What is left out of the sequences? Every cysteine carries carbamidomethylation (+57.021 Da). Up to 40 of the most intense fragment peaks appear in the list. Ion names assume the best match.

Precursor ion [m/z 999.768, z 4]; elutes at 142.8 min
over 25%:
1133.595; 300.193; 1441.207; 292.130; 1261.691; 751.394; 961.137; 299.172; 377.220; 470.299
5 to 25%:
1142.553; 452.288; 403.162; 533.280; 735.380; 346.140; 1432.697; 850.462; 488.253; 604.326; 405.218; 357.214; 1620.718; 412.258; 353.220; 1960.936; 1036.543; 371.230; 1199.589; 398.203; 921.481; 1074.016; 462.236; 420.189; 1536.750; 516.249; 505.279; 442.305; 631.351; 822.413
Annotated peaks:
1133.595: y9+
300.193: b3+
1441.207: y24++
292.130: QY internal
1261.691: y10+
751.394: y6+
961.137: y24+++
299.172: GLQ internal
470.299: b5+
1142.553: y18++
452.288: b5-H2O+
1432.697: y24-NH3++
850.462: y7+
604.326: y5+
412.258: IGLQ internal
1960.936: y15+
1036.543: y8+
398.203: PSVN internal
1074.016: y17++
462.236: GLQY internal
420.189: QYAG internal
1536.750: y12+
442.305: a5+
631.351: y10++
Candidate sequences:
1. SLVIGLQYAGIPSVNSLHSVYNFCDKPWVFAQMVR [very likely, 90%]
Mods: only the fixed ones
Molecular formula: C184H279N47O49S2
Matched intensity: 73%
Bond coverage: 13 of 34
Species: Felis catus
Precursor neutral mass: 3995.043 Da
Order not shown by the fragments: S1-V3, I4-G5, L6-I11, P12-L17, S19-V20, Y21-F23, C24-D25, A31-R35

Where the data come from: Species of origin: Felis catus. Recorded for this sample: material: brain tissue; health: healthy. Digestion: trypsin. Spectra were acquired by HCD fragmentation; the instrument was Q Exactive HF.